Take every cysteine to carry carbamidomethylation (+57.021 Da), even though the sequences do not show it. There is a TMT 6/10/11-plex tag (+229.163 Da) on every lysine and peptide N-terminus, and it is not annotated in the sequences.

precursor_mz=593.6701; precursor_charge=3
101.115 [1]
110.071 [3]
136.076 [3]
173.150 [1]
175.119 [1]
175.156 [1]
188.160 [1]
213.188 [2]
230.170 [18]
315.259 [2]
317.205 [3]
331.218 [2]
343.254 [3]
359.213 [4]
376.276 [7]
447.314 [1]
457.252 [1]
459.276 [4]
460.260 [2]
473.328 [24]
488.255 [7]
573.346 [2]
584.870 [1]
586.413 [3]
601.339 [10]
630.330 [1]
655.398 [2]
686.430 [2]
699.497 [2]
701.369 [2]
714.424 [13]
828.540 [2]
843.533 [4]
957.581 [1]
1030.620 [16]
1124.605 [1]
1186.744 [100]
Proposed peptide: TQPVPESQLLPGQR
Probability: 0.90
Modified residues: only the fixed ones
Monoisotopic mass: 1777.9889 Da
Precursor error: -0.3 ppm
Matched intensity: 12%
Bond coverage: 5 of 13
Protein match: Isoform 2 of Tyrosine-protein kinase Lyn (LYN, P07948-2)
Species: Homo sapiens
Ions assigned:
101.115 [1] "n/a"
110.071 [3] "n/a"
136.076 [3] "n/a"
173.150 [1] "n/a"
175.119 [1] "y1"
175.156 [1] "n/a"
188.160 [1] "n/a"
213.188 [2] "n/a"
230.170 [18] "intact tag"
315.259 [2] "n/a"
317.205 [3] "n/a"
331.218 [2] "b1"
343.254 [3] "n/a"
359.213 [4] "n/a"
376.276 [7] "n/a"
447.314 [1] "n/a"
457.252 [1] "y4"
459.276 [4] "b2"
460.260 [2] "n/a"
473.328 [24] "n/a"
488.255 [7] "n/a"
573.346 [2] "n/a"
584.870 [1] "n/a"
586.413 [3] "n/a"
601.339 [10] "n/a"
630.330 [1] "n/a"
655.398 [2] "b4"
686.430 [2] "n/a"
699.497 [2] "n/a"
701.369 [2] "n/a"
714.424 [13] "n/a"
828.540 [2] "n/a"
843.533 [4] "n/a"
957.581 [1] "n/a"
1030.620 [16] "n/a"
1124.605 [1] "y10"
1186.744 [100] "n/a"

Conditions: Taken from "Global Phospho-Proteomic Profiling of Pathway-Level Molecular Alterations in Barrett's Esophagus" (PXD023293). Sampled organism(s): Homo sapiens. Recorded for this sample: material: esophageal biopsy; multiplexed: Barrett's esophagus, paired adjacent normal and non-Barrett's control biopsies. Protein digestion was performed with trypsin. Acquisition was done on Q Exactive HF-X. Charge deconvolution was applied to those fragments whose charge was readable.